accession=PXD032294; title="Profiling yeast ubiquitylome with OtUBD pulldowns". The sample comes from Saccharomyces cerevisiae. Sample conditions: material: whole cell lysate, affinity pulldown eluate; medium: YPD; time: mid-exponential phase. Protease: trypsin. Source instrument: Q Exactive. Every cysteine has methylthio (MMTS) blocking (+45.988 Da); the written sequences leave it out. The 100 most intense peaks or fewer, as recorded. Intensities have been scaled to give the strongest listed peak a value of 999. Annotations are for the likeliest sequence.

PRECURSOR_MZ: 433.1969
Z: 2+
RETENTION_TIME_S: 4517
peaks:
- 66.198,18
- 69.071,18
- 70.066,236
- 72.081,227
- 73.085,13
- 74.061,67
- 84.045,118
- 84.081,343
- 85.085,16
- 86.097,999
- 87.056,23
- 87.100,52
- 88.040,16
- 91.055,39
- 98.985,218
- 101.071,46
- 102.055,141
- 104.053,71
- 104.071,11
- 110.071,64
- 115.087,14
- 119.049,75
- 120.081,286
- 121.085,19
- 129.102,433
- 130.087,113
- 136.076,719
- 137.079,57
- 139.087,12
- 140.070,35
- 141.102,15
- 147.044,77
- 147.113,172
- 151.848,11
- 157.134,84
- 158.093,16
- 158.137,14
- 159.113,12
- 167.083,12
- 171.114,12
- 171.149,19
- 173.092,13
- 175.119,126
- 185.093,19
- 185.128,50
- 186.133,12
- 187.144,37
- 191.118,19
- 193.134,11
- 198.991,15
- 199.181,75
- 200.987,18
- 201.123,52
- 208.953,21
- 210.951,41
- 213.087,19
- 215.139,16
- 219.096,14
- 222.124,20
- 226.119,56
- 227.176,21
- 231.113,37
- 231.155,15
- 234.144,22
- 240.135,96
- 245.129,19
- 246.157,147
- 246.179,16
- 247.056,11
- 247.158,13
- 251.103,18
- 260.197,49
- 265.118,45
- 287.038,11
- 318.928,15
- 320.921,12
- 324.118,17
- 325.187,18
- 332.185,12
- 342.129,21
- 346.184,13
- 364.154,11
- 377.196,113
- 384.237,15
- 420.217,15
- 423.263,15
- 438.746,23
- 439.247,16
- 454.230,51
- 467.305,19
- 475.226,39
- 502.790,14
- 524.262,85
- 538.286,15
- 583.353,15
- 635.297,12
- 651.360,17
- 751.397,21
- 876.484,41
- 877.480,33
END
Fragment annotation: 175.119 = y1, 246.157 = y2, 377.196 = y3, 524.262 = y4, 213.087 = b2, 342.129 = b3, 158.093 = y1-NH3, 635.297 = y5-H2O, 324.118 = b3-H2O, 84.045 = a1, 185.093 = a2, 74.061 = T immonium, 101.071 = Q immonium, 102.055 = E immonium, 104.053 = M immonium, 120.081 = F immonium, 121.085 = F immonium M+1, 247.158 = y2 M+1
Proposed sequence: (pyro)-QTEFMAR
Match probability: 99%
Next best: none
Elemental formula: C37H56N10O12S
Error: -0.9 ppm
Cleavages seen: 5 of 6
Protein: Endoplasmic reticulum transmembrane helix translocase (SPF1, P39986)
Organism: Saccharomyces cerevisiae